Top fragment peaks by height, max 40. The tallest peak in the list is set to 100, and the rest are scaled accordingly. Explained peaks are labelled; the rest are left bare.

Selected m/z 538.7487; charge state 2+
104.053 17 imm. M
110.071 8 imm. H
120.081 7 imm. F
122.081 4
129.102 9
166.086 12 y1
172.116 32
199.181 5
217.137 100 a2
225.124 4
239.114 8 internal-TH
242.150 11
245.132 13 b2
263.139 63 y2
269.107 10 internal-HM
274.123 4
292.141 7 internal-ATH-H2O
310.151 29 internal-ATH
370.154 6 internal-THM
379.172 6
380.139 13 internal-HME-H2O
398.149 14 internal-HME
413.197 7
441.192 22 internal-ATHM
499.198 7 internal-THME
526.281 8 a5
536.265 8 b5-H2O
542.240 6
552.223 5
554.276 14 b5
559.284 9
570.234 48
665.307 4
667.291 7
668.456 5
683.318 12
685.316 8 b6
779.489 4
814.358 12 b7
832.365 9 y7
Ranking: {"MIATHMEPF": "99%"}
Modified residues: none | Matched intensity: 69% | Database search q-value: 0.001 | Protein: Putative aminopeptidase-2 (T16G12.1, Q22531) | Residues: 214-222 | Observed mass: 1075.483 Da | Order taken from the database: M1-I2, A3-H5

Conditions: Source organism: Caenorhabditis elegans. Experimental condition: strain: syp-4::ha(ie29); gfp::cosa-1(meIs8); genotype: HA-tagged SYP-4, GFP-tagged COSA-1; material: meiotic nuclei from germline; time: young adult (48 hours after L1); medium: peptone-enriched nematode growth medium with E. coli OP50; treatment: bait: anti-HA antibody (SYP-4::HA); extract: anti-HA immunoprecipitation, in-gel digestion. Protein digestion was performed with chymotrypsin.